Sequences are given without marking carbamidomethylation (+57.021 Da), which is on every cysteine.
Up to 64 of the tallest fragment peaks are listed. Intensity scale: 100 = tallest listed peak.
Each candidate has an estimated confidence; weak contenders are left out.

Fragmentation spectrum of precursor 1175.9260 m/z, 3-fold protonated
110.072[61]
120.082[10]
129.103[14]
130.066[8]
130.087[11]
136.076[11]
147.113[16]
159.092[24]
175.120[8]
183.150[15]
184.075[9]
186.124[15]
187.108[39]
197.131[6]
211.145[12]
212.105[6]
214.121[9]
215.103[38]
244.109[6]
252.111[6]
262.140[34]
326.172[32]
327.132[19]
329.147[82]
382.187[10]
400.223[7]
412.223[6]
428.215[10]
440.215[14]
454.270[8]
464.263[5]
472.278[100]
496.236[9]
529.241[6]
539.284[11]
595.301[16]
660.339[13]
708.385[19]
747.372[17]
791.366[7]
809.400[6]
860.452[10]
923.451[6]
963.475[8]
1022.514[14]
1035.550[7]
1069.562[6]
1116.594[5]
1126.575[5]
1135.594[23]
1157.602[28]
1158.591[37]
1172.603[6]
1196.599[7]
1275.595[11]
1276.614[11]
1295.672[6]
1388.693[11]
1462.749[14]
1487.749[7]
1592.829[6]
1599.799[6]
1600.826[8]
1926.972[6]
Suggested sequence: DVNVPFHNVLPMVHPNDLVIGGWDISGMPLDK
Estimated confidence: 99%
Alternative assignments: n/a
PTMs: none
Chemical formula: C160H245N41O45S2
Explained intensity: 82%
Bond coverage: 19 of 31
Taxon: Neurospora crassa
Ions assigned:
472.278	y4
329.147	b3
110.072	imm(H)
187.108	a2
215.103	b2
262.140	y2
326.172	int PLD
159.092	imm(W)
1135.594	b10
327.132	int PND
708.385	int PFHNVL
747.372	y7
147.113	y1
595.301	int PFHNV
186.124	int VN-CO
183.150	int LP-CO
1462.749	b13
129.103	y1-H2O
1022.514	b9
440.215	int PNDL
660.339	y6
211.145	int LP
130.087	y1-NH3
1388.693	y13
1275.595	y12
539.284	int PNDLV
860.452	y8
428.215	b4
382.187	int PFH
120.082	imm(F)
214.121	int VN
454.270	y4-H2O
1600.826	y15
963.475	b17++
400.223	a4
1487.749	y14
809.400	b7
212.105	int PN
923.451	b8
244.109	int GW
1069.562	b19++
1926.972	y18
197.131	int VP
1599.799	b14
252.111	int HN
464.263	int HNVL

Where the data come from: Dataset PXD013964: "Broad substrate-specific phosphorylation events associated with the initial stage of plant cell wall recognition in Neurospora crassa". Species: Neurospora crassa. Conditions of this sample: strain: FGSC 2489; genotype: wild type; medium: Vogel's salts, pre-grown on 2% sucrose; treatment: D-xylose; dose: 2 mM; time: 2 minute. Protein digestion was performed with trypsin. Instrument used: Q Exactive.